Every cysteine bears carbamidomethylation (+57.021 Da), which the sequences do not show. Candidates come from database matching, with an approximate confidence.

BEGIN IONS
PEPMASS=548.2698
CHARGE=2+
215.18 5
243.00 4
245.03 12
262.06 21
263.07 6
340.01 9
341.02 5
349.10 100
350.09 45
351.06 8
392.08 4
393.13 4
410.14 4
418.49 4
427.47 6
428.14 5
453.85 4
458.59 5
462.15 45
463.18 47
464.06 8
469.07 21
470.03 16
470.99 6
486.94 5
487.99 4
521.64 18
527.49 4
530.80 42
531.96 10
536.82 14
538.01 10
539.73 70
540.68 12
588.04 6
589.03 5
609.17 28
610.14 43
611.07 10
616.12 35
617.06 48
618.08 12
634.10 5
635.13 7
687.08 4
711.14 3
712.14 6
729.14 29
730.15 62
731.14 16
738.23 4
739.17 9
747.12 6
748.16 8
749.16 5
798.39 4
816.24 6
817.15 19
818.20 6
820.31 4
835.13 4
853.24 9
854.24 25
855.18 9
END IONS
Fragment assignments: 262.06 y2 +SR | 349.10 y3 +S | 462.15 y4 +L | 609.17 y5 +F | 738.23 y6 +E | 853.24 y7 +D | 243.00 b2 +EL | 634.10 b5 +DEF | 245.03 y2-NH3 | 340.01 b3-H2O | 469.07 b4-H2O | 616.12 b5-H2O | 729.14 b6-H2O | 816.24 b7-H2O | 215.18 a2
Best candidate: ELDEFLSSR 99%
Chemical formula: C47H74N12O18
Precursor error: +0.6 ppm
Cleavages seen: 6 of 8
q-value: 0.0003
Species: Ceratopteris richardii
Stretches of unproven order: E1-L2, S8-R9

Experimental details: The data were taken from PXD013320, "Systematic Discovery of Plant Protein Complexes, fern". Organism: Ceratopteris richardii. Recorded for this sample: run type: fraction series; material: frond extract; extract: native extract, size exclusion chromatography. The proteins had been digested by trypsin. MS used: Orbitrap Fusion. The fragment scans are low resolution (about ±0.5 m/z).